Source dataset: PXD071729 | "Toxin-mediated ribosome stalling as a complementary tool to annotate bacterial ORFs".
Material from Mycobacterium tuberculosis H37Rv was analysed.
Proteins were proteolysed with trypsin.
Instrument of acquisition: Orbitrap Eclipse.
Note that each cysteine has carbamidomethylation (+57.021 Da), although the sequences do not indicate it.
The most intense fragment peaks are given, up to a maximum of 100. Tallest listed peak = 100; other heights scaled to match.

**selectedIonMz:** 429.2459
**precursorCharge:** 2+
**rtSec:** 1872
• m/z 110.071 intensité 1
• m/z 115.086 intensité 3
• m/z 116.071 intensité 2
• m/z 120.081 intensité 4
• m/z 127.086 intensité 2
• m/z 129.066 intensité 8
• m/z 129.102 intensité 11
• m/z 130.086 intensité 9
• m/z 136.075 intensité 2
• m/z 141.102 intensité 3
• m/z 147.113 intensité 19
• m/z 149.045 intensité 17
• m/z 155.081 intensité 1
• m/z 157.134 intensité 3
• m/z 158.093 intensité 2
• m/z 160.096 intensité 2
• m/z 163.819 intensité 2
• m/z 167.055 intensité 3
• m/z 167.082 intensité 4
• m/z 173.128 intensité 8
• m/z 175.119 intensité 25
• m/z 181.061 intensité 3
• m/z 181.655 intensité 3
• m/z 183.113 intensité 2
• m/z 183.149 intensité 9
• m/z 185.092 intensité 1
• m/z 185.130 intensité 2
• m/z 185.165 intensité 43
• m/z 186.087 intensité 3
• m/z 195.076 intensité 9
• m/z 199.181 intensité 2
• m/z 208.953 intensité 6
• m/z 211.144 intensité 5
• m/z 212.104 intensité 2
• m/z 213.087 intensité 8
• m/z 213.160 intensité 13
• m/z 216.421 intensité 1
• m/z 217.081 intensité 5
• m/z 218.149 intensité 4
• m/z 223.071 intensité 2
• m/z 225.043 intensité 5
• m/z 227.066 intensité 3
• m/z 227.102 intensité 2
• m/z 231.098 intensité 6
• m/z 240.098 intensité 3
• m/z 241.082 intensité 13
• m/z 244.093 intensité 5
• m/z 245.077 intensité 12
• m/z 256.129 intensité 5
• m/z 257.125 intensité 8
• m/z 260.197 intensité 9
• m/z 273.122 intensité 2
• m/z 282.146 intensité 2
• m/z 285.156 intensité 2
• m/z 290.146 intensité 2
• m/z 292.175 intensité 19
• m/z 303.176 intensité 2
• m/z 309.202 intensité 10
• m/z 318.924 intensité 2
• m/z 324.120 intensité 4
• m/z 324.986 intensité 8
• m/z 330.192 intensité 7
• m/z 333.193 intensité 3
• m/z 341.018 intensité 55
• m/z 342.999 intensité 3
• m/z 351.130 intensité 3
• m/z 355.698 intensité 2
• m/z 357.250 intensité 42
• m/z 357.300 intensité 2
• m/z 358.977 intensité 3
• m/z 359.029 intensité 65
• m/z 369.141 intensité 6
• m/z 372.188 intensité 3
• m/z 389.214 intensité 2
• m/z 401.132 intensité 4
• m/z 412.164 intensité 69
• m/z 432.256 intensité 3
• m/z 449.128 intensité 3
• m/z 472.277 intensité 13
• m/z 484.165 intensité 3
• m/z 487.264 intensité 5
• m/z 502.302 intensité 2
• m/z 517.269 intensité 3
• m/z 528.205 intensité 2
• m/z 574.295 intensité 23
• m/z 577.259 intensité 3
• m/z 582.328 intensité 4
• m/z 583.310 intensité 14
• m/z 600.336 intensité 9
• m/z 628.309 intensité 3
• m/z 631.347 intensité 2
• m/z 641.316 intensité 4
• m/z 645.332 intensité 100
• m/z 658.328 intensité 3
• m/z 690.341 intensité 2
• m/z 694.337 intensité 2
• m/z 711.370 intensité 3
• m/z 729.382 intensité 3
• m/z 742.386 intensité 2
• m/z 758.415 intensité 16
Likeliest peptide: VLAGQVDR
Assignment confidence: 99%
Competing matches: nothing close
Modifications: none
Monoisotopic mass: 856.4767 Da
Mass error: +0.7 ppm
Explained intensity: 29%
Cleavages seen: 7 of 7
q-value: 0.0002
From protein: Probable oxidoreductase (Rv2776c, O86347)
Residues: 275-282
Protein's organism: Mycobacterium tuberculosis
Order taken from the database: none
Assigned peaks: y6 645.332; a2 185.165; y1 175.119; y5 574.295; y7 758.415; b2 213.160; int(AGQ) 257.125; y6-NH3 628.309; y4 517.269; y3-NH3 372.188; y3 389.214; y1-NH3 158.093; y2-NH3 273.122; y2 290.146; int(GQV) 285.156